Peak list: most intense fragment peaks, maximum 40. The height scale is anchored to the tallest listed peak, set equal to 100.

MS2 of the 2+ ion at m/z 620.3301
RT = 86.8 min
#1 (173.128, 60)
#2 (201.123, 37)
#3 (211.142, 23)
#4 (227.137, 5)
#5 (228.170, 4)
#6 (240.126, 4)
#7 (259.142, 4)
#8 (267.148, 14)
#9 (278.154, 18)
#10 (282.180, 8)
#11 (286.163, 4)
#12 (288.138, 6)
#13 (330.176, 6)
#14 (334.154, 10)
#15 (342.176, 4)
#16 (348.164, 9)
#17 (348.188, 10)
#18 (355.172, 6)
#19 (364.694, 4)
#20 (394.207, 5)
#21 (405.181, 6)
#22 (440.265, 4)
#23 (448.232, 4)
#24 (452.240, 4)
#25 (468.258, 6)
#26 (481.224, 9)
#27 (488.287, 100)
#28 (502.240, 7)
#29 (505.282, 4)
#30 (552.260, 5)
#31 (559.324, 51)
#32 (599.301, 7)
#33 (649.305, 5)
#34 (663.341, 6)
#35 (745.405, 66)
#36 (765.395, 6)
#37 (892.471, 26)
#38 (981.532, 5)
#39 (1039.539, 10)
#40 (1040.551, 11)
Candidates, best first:
1. TVFFWAPIMK - 0.99
Elemental formula: C63H90N12O12S | Bonds covered: 6 of 9 | Neutral mass: 1238.646 Da
Interpreted peaks: {"a2+": 173.128, "b2+": 201.123, "PI internal": 211.142, "y2+": 278.154, "API internal": 282.180, "b3-H2O+": 330.176, "FW internal": 334.154, "b3+": 348.188, "y6-NH3++": 364.694, "WAPI internal": 468.258, "FFW internal": 481.224, "y4+": 488.287, "FWAP internal": 502.240, "FFWA internal": 552.260, "y5+": 559.324, "y6+": 745.405, "y7+": 892.471, "y8+": 1039.539, "y8+ 13C": 1040.551}

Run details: Species of origin: Rattus norvegicus. The study asks how donor age affects liver graft quality during normothermic ex vivo machine perfusion. Livers from 3- and 12-month-old rats were either perfused for 6 hours at 37 °C or kept in static cold storage as reference (6 per group). Liver tissue and bile after perfusion were analysed by label-free proteomics. Experimental condition: strain: Sprague-Dawley; material: liver tissue. Digestion was done with trypsin. Spectra were acquired on impact II.